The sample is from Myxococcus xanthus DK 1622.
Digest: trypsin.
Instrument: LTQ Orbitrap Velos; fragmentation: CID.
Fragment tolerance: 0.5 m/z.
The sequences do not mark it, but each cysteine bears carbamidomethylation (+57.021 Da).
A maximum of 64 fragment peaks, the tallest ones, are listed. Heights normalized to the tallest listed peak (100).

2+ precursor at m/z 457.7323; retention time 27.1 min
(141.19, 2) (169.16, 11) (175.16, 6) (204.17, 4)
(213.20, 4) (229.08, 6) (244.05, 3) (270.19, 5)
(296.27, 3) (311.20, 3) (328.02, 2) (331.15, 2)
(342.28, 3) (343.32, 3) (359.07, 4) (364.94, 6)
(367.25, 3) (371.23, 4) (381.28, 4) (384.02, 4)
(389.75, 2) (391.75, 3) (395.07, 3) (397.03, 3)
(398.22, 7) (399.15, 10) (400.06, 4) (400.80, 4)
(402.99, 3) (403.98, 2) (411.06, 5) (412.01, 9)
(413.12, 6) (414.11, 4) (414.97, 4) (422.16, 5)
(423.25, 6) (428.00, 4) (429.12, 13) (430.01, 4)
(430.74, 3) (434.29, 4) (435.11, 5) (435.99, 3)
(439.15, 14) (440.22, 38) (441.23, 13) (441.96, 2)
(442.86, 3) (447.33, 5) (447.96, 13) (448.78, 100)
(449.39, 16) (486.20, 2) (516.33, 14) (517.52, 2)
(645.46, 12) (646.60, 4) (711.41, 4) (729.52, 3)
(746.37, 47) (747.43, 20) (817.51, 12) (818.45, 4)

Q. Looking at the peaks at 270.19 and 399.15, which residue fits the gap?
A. The step is 128.96; glutamate (E) has residue mass 129.04 and matches it.

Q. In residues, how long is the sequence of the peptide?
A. Number of residues: 9.

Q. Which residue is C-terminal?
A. Lysine, K.

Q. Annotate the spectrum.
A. a2 (141.19), b2 (169.16), y2 (204.17), b3 (270.19), a4 (371.23), b4-18 (381.28), b4 (399.15), y4 (429.12), y4 iso1 (430.01), precursor-18^2 (448.78), b5 (486.20), y5 (516.33), y5 iso1 (517.52), y6 (645.46), y6 iso1 (646.60), b7 (711.41), y7 (746.37), y7 iso1 (747.43), y8 (817.51), y8 iso1 (818.45)

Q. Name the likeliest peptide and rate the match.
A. PATESPQGK
How sure: firm